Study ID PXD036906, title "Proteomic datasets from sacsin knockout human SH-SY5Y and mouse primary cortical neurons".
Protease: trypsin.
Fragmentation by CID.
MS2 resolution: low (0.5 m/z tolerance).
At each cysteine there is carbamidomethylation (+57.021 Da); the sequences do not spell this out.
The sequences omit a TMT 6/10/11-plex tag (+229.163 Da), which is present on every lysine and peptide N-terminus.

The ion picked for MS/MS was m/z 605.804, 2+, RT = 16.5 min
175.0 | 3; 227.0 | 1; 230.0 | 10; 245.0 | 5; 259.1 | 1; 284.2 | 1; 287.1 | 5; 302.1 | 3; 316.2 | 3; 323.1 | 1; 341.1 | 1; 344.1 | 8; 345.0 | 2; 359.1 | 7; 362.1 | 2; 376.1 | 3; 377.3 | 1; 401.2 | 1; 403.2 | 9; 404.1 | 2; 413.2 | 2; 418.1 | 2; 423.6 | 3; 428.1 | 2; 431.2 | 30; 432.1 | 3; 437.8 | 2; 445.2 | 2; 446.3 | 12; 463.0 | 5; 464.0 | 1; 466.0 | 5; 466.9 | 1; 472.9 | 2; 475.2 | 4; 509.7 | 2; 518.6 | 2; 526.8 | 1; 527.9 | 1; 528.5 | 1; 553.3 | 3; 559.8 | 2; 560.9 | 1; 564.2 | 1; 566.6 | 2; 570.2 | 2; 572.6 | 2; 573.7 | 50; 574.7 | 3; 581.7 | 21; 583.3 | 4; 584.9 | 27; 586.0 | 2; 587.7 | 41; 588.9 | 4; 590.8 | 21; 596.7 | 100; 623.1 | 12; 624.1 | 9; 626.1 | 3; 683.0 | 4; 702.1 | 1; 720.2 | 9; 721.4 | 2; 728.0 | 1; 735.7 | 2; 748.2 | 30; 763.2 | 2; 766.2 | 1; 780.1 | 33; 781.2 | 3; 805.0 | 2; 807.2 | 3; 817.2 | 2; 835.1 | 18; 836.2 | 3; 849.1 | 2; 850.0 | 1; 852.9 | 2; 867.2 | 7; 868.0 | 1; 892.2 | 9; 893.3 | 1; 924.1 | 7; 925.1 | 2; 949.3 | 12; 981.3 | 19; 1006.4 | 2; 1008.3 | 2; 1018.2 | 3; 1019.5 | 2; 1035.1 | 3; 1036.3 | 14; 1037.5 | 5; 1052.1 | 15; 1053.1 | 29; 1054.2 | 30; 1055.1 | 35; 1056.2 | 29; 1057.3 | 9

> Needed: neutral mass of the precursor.
1209.593 Da. Working: subtract the proton mass 1.00728 from the m/z, then multiply by 2.

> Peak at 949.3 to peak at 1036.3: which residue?
A gap of 87.0 fits serine (S), residue mass 87.0.

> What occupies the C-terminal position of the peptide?
Arginine, written R.

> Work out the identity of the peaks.
175.0 y1 | 245.0 y2-17 | 287.1 b1 | 316.2 a2 | 344.1 b2 | 359.1 y4-17 | 376.1 y4 | 403.2 a3 | 413.2 b3-18 | 431.2 b3 | 432.1 b3 isotope | 463.0 y5 | 464.0 y5 isotope | 596.7 precursor-18^2 | 626.1 y6 | 683.0 y7 | 720.2 a6 | 748.2 b6 | 763.2 y8-17 | 780.1 y8 | 781.2 y8 isotope | 807.2 a7 | 835.1 b7 | 836.2 b7 isotope | 867.2 y9 | 868.0 y9 isotope | 892.2 b8 | 893.3 b8 isotope | 924.1 y10 | 925.1 y10 isotope | 949.3 b9 | 1018.2 b10-18 | 1036.3 b10

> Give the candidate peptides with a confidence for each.
GGSPGYSGGSR
Confidence: 0.99

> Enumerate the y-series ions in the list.
y1, y4, y5, y6, y7, y8, y9 and y10.